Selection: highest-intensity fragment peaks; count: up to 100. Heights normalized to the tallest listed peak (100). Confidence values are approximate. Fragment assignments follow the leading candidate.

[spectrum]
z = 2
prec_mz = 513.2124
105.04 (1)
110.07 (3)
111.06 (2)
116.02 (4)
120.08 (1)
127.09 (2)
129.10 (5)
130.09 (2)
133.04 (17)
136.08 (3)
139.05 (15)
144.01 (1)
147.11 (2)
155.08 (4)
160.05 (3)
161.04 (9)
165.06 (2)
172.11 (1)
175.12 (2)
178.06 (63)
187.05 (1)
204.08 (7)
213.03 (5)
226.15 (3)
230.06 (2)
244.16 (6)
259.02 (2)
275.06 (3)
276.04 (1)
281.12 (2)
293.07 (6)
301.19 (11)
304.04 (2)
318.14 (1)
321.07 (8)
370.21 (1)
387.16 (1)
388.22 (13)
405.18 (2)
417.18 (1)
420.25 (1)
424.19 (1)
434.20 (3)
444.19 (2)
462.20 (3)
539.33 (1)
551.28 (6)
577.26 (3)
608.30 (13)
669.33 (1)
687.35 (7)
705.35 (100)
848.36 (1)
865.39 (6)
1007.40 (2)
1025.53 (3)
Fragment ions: 147.11 y1 | 244.16 y2 | 301.19 y3 | 388.22 y4 | 551.28 y5 | 608.30 y6 | 705.35 y7 | 865.39 y8 | 321.07 b2 | 129.10 y1-18 | 130.09 y1-17 | 226.15 y2-18 | 370.21 y4-18 | 687.35 y7-18 | 848.36 y8-17 | 424.19 y8-18^2+ | 133.04 a1 | 293.07 a2 | 127.09 PG-28 internal | 155.08 PG internal | 318.14 PGY internal | 405.18 PGYS internal | 462.20 PGYSG internal | 136.08 Imm-Y
Top candidate: C(+57.02)C(+57.02)PGYSGPK
Match confidence: 99%
Also possible: n/a
Mods: carbamidomethylation on C1 and carbamidomethylation on C2
Monoisotopic mass: 1024.4106 Da
Mass error: -0.4 ppm
Matched intensity: 60%
Backbone bonds with an ion: 8 of 8

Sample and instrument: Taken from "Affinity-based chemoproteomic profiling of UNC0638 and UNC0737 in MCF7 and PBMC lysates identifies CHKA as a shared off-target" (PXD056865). This one is from Homo sapiens. Affinity-based chemoproteomics was used to find protein targets of the G9a/GLP inhibitor UNC0638 and its inactive control UNC0737. A biotinylated UNC0638 analogue on streptavidin beads enriched binders from MCF7 or PBMC lysates pre-incubated with DMSO, UNC0638 or UNC0737 as competitors. The sample: strain: peripheral blood mononuclear cells; material: whole cell lysate; extract: affinity pull-down on immobilised UNC0965 (biotinylated UNC0638). Proteins were proteolysed with trypsin. Spectra were acquired on Q Exactive. The software merged each recognised isotope cluster into one peak at charge 1.